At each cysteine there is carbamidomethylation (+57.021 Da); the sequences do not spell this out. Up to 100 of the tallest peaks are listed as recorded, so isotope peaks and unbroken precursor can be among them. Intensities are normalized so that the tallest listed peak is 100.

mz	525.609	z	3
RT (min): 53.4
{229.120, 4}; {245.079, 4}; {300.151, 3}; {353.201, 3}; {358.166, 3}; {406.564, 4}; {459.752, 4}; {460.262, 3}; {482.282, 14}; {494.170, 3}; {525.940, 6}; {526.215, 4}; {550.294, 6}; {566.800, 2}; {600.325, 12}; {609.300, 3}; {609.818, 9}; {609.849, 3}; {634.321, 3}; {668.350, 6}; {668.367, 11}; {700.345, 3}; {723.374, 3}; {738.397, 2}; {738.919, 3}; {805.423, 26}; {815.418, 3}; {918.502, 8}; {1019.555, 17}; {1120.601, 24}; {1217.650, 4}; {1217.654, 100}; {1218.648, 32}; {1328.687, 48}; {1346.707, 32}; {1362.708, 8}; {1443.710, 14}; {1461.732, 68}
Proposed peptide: LDEPTTIHWHGIR (prob. 99%)
Modified residues: none
Chemical formula: C71H107N21O20
Calculated mass: 1573.8001 Da
Explained intensity: 84%
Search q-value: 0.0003
Measured neutral mass: 1573.805 Da
Peak annotations:
y4: 482.282
y5: 668.367
y6: 805.423
y7: 918.502
y7^2: 459.752
y8: 1019.555
y9: 1120.601
y10: 1217.654
y11: 1346.707
y12: 1461.732
b2: 229.120
b3: 358.166
y10-H2O^2: 600.325
y11-H2O: 1328.687
y12-H2O: 1443.710
internal DE: 245.079
y10 isotope: 1218.648

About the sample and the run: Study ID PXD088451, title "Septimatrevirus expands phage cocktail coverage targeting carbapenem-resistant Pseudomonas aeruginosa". Proteins were cut into peptides with trypsin. Analysis was carried out on timsTOF HT.